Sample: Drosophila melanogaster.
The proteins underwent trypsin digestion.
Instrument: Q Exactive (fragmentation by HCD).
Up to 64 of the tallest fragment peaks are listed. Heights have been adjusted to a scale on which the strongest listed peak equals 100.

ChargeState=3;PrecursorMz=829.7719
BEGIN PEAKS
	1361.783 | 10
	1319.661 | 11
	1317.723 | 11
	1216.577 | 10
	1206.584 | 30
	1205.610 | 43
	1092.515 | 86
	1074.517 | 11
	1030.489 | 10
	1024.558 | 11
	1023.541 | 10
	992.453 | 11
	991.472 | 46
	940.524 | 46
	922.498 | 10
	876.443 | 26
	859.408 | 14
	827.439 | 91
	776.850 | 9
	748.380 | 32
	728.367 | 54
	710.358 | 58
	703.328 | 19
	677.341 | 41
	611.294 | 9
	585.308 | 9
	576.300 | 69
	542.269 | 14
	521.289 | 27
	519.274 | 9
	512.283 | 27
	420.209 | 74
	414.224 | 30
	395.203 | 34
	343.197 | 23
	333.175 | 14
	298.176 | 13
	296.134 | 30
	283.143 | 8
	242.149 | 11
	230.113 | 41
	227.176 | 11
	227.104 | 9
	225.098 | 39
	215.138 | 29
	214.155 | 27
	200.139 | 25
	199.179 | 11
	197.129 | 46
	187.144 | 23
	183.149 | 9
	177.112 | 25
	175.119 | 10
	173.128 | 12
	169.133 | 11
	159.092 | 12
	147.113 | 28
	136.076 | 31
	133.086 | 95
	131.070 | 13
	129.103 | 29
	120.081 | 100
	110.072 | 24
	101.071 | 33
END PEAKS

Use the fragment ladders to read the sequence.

Since the precursor at m/z 829.7719 has charge 3+, its neutral mass is 2486.294 Da.

In the y series, reading runs from the C-terminus and begins at water plus a proton (19.018):
y1 147.113: +128.095 = K
y ion 333.175: +186.062 = a gap, perhaps W, or A + D, or E + G
y ion 420.209: +87.034 = S
y ion 519.274: +99.065 = V
y ion 576.300: +57.026 = G
y ion 677.341: +101.041 = T
y ion 748.380: +71.039 = A
y ion 876.443: +128.063 = Q
y ion 991.472: +115.029 = D
y ion 1092.515: +101.043 = T
y ion 1205.610: +113.095 = L/I
From: last y ion; to: whole peptide (MH+); difference: 1281.69 = residues left unassigned

Series: b; read from: N-terminus; start: a proton (1.007):
b2 225.098: +224.091 = a gap, perhaps H + S
b3 296.134: +71.036 = A
b4 395.203: +99.069 = V
b5 542.269: +147.066 = F
b ion 728.367: +186.098 = a gap, perhaps W, or S + V
b ion 827.439: +99.072 = V
b ion 940.524: +113.085 = L/I

Across the two ladders, b 940.524 to the complement of y 1205.610: 342.17 = a gap, perhaps R + W

The steps fix [224.091 Da]AVF[186.098 Da]VL[342.17 Da]LTDQATGVS[186.062 Da]K, where a mass stands for residues that they leave open. Any L could be I.

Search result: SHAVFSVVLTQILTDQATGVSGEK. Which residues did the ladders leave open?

224.091: SH, 224.091 by calculation
186.098: SV, 186.100 by calculation
342.17: TQI, 342.190 by calculation
186.062: GE, 186.064 by calculation
Its calculated mass is 2486.302 Da, and the precursor gives 2486.294.

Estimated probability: 99%
Explained peaks: 147.113 y1, 333.175 y3, 420.209 y4, 519.274 y5, 576.300 y6, 677.341 y7, 748.380 y8, 876.443 y9, 991.472 y10, 1092.515 y11, 1205.610 y12, 225.098 b2, 296.134 b3, 395.203 b4, 542.269 b5, 728.367 b7, 827.439 b8, 414.224 b8^2+, 940.524 b9, 521.289 b10^2+, 129.103 y1-H2O, 859.408 y9-NH3, 1074.517 y11-H2O, 611.294 b6-H2O, 710.358 b7-H2O, 512.283 b10-H2O^2+, 187.144 internal-LT-CO, 197.129 internal-LT-H2O, 199.179 internal-IL-CO, 214.155 internal-QI-CO, 215.138 internal-LT, 227.176 internal-IL, 230.113 internal-TQ, 242.149 internal-QI, 343.197 internal-LTQ, 101.071 imm(Q), 110.072 imm(H), 120.081 imm(F)